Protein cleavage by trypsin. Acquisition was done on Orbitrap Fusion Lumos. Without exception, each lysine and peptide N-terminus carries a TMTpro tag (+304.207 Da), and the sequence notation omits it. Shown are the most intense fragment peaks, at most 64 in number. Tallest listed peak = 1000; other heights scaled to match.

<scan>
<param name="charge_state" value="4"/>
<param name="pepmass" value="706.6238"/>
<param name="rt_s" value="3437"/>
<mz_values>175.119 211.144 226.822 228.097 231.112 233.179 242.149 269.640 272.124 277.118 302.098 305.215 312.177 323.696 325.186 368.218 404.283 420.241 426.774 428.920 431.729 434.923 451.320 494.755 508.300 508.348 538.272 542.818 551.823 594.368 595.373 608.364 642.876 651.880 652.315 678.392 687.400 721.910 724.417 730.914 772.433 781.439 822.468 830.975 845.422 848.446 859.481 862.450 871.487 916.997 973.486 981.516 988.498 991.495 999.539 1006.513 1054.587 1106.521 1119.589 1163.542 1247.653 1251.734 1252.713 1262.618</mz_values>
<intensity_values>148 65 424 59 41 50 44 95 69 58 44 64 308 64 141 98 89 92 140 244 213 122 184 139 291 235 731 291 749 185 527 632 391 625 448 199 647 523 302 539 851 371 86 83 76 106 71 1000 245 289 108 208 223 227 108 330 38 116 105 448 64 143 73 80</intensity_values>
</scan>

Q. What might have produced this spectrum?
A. DKYSISASTVGDEPLNPEHR [very strong]

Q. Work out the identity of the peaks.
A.
175.12 → y1
211.14 → internal PL
269.64 → y4^2+
272.12 → internal VGD
302.10 → internal GDE
305.22 → whole tag
312.18 → y2
325.19 → internal PLN
420.24 → b1
426.77 → b2^2+
431.73 → y7^2+
538.27 → y4
542.82 → b4-H2O^2+
551.82 → b4^2+
608.36 → b5^2+
642.88 → b6-H2O^2+
651.88 → b6^2+
652.32 → y5
678.39 → b7-H2O^2+
687.40 → b7^2+
721.91 → b8-H2O^2+
730.91 → b8^2+
772.43 → b9-H2O^2+
781.44 → b9^2+
830.98 → b10^2+
845.42 → y7-NH3
859.48 → b11^2+
862.45 → y7
917.00 → b12^2+
973.49 → y8-H2O
981.52 → b13^2+
991.50 → y8
1106.52 → y9
1163.54 → y10
1247.65 → b18-H2O^2+
1262.62 → y11

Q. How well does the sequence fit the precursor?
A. Referenced to the computed m/z of 706.6247, the error is -1.2 ppm.

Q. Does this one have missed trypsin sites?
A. 1 altogether: after K2.

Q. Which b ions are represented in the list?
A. b1, b2, b4, b5, b6, b7, b8, b9, b10, b11, b12 and b13.